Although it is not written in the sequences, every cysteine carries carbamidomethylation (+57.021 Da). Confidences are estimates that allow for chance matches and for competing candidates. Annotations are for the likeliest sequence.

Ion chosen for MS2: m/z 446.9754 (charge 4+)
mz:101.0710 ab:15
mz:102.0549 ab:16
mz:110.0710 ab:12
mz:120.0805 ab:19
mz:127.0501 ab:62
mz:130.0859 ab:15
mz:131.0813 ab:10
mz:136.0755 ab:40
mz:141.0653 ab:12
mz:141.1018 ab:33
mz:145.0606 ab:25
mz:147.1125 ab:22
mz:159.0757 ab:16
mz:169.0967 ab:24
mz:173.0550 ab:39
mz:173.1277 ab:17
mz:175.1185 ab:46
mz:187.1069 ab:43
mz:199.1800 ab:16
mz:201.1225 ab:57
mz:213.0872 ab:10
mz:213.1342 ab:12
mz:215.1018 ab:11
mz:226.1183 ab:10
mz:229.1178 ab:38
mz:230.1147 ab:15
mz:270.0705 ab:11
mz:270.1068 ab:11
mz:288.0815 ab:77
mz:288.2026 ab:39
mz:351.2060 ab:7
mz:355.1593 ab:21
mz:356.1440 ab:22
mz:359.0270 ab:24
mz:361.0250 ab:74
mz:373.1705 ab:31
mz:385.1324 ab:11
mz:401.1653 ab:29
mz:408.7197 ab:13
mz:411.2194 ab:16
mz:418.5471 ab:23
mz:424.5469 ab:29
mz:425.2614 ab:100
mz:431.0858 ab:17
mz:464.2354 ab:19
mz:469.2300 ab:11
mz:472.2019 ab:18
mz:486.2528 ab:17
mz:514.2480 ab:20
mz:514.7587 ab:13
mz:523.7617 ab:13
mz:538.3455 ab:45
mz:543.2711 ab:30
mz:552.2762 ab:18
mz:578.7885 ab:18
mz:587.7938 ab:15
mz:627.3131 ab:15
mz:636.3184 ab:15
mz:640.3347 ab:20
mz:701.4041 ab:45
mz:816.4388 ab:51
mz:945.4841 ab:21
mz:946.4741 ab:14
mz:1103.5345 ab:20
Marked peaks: 102.05 is immonium E, 110.07 is immonium H, 131.08 is int. GT-CO, 136.08 is immonium Y, 141.07 is int. GT-H2O, 141.10 is int. PA-CO, 145.06 is a2, 159.08 is int. GT, 169.10 is int. PA, 173.06 is b2, 175.12 is y1, 201.12 is int. DL-CO, 213.13 is y3^2, 226.12 is int. PAG, 229.12 is int. DL, 230.11 is int. AGT, 270.07 is b3-H2O, 288.08 is b3, 288.20 is y2, 351.21 is y5^2, 373.17 is a4, 401.17 is b4, 408.72 is y6^2, 424.55 is y11^3, 425.26 is y3, 464.24 is y7-H2O^2, 486.25 is a5, 514.25 is b5, 514.76 is y8-H2O^2, 523.76 is y8^2, 538.35 is y4, 543.27 is y9-H2O^2, 552.28 is y9^2, 578.79 is y10-H2O^2, 587.79 is y10^2, 627.31 is y11-H2O^2, 636.32 is y11^2, 701.40 is y5, 816.44 is y6, 945.48 is y7, 1103.53 is y9
Candidates: {"GDDLLPAGTEDYIHIR": "99%"}
Modified residues: none; Matched intensity: 69%; Bonds covered: 14 of 15; Precursor neutral mass: 1783.872 Da

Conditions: Taxonomy: Homo sapiens. Sample conditions: material: colorectal tissue, microdissected cells (FFPE); clinical group: cancer. The peptides come from proteins digested with trypsin. Peptides were fragmented with HCD.